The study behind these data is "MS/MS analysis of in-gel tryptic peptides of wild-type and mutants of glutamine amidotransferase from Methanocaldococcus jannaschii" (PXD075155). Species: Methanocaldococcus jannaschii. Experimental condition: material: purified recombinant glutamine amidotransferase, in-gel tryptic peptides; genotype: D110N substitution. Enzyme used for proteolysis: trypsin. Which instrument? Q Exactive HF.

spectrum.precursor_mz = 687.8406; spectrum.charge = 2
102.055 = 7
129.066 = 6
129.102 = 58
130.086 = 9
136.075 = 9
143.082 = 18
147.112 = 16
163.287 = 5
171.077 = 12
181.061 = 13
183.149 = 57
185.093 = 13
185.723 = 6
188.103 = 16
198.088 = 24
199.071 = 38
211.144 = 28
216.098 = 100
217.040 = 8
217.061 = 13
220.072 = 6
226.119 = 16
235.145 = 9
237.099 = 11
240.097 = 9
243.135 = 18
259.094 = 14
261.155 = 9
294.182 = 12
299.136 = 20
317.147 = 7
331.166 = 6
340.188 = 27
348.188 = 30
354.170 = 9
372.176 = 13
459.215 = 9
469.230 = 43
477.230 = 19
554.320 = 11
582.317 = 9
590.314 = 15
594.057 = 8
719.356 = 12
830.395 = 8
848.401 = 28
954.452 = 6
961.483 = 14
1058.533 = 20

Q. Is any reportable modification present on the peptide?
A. No, none.

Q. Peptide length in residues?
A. It contains 12 residues.

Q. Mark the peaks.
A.
mz,ion
147.112,y1
261.155,y2
348.188,y3
477.230,y4
590.314,y5
719.356,y6
848.401,y7
961.483,y8
1058.533,y9
216.098,b2
317.147,b3
129.102,y1-18
130.086,y1-17
459.215,y4-18
830.395,y7-18
198.088,b2-18
199.071,b2-17
299.136,b3-18
188.103,a2
183.149,PL-28 internal
211.144,PL internal
243.135,LE internal
259.094,EE internal
340.188,PLE internal
372.176,LEE internal
469.230,PLEE internal
582.317,PLEEI internal
102.055,Imm-E

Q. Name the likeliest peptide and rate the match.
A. NTTPLEEIESNK
Est. probability: 99%
Other possibilities: none

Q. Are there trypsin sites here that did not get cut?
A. No, none.

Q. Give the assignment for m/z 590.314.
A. That's y5 at m/z 590.314, in other words the last 5 residues (IESNK), charge 1+.

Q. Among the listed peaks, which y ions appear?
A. y1, y2, y3, y4, y5, y6, y7, y8 and y9.